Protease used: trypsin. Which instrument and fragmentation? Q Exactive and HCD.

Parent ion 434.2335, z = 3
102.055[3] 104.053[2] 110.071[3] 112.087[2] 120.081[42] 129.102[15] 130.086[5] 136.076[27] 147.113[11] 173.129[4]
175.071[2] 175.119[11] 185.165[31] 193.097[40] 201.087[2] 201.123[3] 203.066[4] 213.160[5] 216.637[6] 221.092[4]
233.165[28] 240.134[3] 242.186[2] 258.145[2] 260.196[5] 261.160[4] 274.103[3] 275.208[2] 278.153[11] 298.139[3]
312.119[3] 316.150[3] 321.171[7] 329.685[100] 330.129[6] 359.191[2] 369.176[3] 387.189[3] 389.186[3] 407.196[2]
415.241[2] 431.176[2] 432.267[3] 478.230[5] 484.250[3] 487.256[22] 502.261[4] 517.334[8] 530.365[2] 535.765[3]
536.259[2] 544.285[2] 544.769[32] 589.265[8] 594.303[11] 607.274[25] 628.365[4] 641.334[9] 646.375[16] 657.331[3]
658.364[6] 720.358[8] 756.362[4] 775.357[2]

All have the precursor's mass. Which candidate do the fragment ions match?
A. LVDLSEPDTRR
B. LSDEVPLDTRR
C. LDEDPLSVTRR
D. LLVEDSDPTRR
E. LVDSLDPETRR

LVDSLDPETRR, option E.

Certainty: 0.99
Fragment assignments:
175.12,y1
432.27,y3
216.64,y3²⁺
658.36,y5
329.69,y5²⁺
487.26,y8²⁺
544.77,y9²⁺
594.30,y10²⁺
213.16,b2
415.24,y3-NH3
544.29,y4-NH3
641.33,y5-NH3
321.17,y5-NH3²⁺
756.36,y6-NH3
535.77,y9-H2O²⁺
536.26,y9-NH3²⁺
185.17,a2
173.13,internal SL-CO
175.07,internal DS-CO
201.12,internal SL
203.07,internal DS
298.14,internal DSL-H2O
316.15,internal DSL
431.18,internal DSLD
484.25,internal PETR
102.06,imm. E
112.09,imm. R-NH3